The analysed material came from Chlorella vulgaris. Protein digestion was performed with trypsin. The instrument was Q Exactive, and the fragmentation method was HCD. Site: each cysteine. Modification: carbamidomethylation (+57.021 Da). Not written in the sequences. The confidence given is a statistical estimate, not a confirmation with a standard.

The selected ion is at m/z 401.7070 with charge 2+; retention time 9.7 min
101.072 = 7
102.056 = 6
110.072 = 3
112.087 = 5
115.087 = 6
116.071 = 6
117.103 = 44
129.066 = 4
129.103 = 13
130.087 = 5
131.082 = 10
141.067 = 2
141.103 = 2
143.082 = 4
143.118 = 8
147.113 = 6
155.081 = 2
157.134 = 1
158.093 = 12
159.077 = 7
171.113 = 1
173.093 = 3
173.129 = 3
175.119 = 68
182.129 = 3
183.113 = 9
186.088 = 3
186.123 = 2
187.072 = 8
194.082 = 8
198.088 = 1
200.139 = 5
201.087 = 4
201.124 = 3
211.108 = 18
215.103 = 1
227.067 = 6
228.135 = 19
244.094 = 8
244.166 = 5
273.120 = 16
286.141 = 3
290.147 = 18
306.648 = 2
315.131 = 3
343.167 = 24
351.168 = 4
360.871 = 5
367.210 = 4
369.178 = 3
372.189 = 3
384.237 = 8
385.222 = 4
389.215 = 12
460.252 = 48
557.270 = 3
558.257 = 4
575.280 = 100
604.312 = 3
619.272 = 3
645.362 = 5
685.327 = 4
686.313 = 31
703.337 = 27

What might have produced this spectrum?
VQDAVDR - confident

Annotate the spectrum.
ion	m/z
Imm-Q	101.072
Imm-R-NH3	112.087
int AV-CO	143.118
y1-NH3	158.093
int DA-CO	159.077
int AV	171.113
y1	175.119
int DA	187.072
a2	200.139
b2-NH3	211.108
int VD	215.103
b2	228.135
int QD	244.094
y2-NH3	273.120
int DAV	286.141
y2	290.147
int QDA	315.131
y3-NH3	372.189
y3	389.215
y4	460.252
y5-H2O	557.270
y5-NH3	558.257
y5	575.280
y6-H2O	685.327
y6-NH3	686.313
y6	703.337

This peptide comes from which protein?
Uncharacterized protein (D9Q98_001600, A0A9D4TUM8), residues 170 to 176.

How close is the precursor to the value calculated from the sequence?
The calculated m/z comes out at 401.7063, for an error of +1.7 ppm.

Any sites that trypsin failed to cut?
Zero missed sites.

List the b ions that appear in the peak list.
b2.